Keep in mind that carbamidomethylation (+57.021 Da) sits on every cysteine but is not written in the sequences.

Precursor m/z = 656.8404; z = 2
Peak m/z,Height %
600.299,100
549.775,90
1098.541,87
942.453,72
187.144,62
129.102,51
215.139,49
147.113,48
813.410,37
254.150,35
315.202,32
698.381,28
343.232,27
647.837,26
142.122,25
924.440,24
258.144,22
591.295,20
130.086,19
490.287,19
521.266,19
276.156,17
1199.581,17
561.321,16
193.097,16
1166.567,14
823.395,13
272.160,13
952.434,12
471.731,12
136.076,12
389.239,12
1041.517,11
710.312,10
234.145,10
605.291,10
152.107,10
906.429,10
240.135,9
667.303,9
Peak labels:
y1 +K: 147.113
y2 +E: 276.156
y3 +L: 389.239
y4 +T: 490.287
y5 +A: 561.321
y6 +H: 698.381
y7 +D: 813.410
y8 +E: 942.453
y8(2+): 471.731
y9 +V: 1041.517
y9(2+): 521.266
y10 +G: 1098.541
y10(2+): 549.775
y11 +T: 1199.581
y11(2+): 600.299
b2 +LT: 215.139
b3 +G: 272.160
b8: 823.395
b9 +T: 924.440
b11 +LE: 1166.567
y1-H2O: 129.102
y1-NH3: 130.086
y2-H2O: 258.144
y11-H2O(2+): 591.295
b3-H2O: 254.150
b9-H2O: 906.429
a2: 187.144
precursor-H2O(2+): 647.837
Likeliest peptide: LTGVEDHATLEK
Estimated confidence: 0.99
Formula: C56H93N15O21
Calculated monoisotopic mass: 1311.6670 Da
Error: -0.6 ppm
Precursor neutral mass: 1311.666 Da

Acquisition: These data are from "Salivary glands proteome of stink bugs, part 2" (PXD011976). Species: Nezara viridula. Experimental condition: material: salivary glands; sex and stage: mature female; extract: soluble protein extract, trypsin digest. Proteolysis: trypsin. These spectra were measured on Q Exactive Plus.